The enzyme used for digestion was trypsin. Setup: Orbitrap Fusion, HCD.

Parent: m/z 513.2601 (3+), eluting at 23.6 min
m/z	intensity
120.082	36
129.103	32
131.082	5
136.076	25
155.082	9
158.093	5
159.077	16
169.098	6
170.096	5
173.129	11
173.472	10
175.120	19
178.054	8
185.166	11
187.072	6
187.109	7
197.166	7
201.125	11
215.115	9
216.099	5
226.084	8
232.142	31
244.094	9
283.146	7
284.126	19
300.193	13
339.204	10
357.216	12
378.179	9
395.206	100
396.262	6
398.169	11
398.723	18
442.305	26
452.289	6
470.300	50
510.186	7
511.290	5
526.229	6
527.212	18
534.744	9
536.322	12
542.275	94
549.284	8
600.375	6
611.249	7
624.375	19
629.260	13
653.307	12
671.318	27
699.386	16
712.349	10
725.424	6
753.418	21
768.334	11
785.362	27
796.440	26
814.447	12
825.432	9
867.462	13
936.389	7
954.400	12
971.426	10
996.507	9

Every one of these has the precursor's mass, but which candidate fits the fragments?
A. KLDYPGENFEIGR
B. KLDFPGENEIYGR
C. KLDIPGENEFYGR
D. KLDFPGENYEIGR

It's C: KLDIPGENEFYGR. The matched b and y ions number 3 for A, 4 for B, 14 for C and 3 for D.

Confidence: very strong
Ions assigned:
120.082,immonium F
136.076,immonium Y
155.082,int PG
158.093,y1-NH3
159.077,int GE-CO
175.120,y1
187.072,int GE
215.115,y2-NH3
216.099,int EN-CO
226.084,int EN-H2O
232.142,y2
244.094,int EN
284.126,int PGE
339.204,b3-H2O
357.216,b3
378.179,y3-NH3
395.206,y3
398.169,int PGEN
442.305,a4
452.289,b4-H2O
470.300,b4
526.229,y9-NH3²⁺
527.212,int PGENE
534.744,y9²⁺
542.275,y4
624.375,b6
653.307,y5-H2O
671.318,y5
725.424,a7
753.418,b7
768.334,y6-NH3
785.362,y6
867.462,b8
954.400,y8-NH3
971.426,y8
996.507,b9